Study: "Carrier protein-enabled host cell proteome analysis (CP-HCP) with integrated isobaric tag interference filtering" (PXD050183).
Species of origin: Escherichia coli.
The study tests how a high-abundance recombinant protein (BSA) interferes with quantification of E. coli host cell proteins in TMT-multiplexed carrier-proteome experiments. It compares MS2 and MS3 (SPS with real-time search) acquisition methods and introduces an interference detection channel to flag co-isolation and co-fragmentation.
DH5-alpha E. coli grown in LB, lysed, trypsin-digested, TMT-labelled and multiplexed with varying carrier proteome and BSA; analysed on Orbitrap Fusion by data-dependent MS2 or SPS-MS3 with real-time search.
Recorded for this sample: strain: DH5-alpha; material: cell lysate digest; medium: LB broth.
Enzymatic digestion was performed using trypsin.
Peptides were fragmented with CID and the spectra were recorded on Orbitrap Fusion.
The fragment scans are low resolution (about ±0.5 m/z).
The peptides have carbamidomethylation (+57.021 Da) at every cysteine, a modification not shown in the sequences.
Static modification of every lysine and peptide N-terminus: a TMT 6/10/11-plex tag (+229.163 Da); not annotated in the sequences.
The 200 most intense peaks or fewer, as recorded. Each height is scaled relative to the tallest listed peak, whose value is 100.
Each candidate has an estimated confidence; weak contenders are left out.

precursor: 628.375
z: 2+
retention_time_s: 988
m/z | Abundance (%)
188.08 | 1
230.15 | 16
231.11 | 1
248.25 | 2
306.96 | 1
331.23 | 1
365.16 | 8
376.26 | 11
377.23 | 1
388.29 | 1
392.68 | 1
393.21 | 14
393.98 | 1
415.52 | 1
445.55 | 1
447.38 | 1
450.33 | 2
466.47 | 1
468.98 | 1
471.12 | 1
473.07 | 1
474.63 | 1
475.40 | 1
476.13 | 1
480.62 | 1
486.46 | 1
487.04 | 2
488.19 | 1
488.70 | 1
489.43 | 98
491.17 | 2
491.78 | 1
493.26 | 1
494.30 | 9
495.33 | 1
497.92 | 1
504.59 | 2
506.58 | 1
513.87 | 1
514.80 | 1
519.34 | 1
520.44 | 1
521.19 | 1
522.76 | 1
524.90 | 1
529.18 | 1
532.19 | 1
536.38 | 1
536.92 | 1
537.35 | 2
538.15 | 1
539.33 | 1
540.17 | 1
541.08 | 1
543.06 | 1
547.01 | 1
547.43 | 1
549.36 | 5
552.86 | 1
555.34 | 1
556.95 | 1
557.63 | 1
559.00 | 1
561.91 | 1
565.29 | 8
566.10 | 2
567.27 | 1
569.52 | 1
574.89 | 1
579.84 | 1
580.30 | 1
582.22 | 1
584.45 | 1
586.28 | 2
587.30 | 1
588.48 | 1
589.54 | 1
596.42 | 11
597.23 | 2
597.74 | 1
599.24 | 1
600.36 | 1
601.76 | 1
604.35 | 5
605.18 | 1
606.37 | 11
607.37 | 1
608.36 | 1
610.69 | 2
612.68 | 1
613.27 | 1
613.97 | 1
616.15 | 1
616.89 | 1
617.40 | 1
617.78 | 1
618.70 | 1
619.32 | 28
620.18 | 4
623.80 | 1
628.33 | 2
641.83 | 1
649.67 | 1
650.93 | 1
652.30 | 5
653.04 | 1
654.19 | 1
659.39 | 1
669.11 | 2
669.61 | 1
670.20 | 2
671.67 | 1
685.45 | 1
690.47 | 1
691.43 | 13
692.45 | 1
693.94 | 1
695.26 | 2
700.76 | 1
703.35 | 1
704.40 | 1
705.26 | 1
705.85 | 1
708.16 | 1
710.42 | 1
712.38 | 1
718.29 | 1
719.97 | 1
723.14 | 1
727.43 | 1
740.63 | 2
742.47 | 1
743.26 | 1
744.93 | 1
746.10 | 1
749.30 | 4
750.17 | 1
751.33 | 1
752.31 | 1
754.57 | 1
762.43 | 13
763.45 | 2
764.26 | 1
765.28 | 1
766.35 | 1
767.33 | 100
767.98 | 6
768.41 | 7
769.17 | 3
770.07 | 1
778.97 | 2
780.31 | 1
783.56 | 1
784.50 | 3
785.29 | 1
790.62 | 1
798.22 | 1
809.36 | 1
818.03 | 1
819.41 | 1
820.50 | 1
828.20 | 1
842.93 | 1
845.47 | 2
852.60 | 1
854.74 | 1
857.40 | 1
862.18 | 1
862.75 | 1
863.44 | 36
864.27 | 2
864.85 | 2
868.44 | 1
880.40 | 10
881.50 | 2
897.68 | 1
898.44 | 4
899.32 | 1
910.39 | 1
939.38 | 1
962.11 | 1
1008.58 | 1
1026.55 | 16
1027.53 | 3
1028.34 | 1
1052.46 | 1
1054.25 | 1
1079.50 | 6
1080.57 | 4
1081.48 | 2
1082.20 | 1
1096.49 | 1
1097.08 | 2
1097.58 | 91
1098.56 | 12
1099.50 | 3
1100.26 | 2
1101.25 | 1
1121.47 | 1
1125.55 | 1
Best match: YTASDLK (confident)
Formula: C51[13C]8H96N10[15N]2O17 | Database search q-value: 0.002 | Protein's organism: Escherichia coli | Residues the ladder does not order: none
Ions assigned: 365.16 a1, 376.26 y1, 377.23 y1 isotope, 393.21 b1, 489.43 y2, 494.30 b2, 495.33 b2 isotope, 537.35 a3, 565.29 b3, 566.10 b3 isotope, 604.35 y3, 605.18 y3 isotope, 619.32 prec-H2O 2+, 652.30 b4, 691.43 y4, 692.45 y4 isotope, 749.30 b5-H2O, 750.17 b5-H2O isotope, 762.43 y5, 763.45 y5 isotope, 767.33 b5, 845.47 y6-H2O, 863.44 y6, 864.27 y6 isotope, 880.40 b6, 881.50 b6 isotope